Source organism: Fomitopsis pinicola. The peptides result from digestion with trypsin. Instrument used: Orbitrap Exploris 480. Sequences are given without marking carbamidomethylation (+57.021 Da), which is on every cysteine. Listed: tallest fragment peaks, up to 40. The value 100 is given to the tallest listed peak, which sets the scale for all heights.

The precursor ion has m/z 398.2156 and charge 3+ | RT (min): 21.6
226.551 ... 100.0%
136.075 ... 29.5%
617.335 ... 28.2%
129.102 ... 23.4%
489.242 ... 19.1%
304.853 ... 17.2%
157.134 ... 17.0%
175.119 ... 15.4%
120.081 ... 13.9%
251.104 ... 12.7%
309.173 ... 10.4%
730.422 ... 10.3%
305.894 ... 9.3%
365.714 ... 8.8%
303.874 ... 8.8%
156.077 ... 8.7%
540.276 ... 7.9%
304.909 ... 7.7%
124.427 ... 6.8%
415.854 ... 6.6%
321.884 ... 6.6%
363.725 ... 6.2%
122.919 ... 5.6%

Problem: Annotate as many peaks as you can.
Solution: 175.119 -> y1 +R, 489.242 -> y4 +EQG, 617.335 -> y5 +K, 309.173 -> y5²⁺, 730.422 -> y6 +I, 365.714 -> y6²⁺, 540.276 -> y9²⁺ +ADY, 157.134 -> a2, 136.075 -> Y immonium

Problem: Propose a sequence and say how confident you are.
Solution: LADYIKEQGR
Estimated probability: 0.99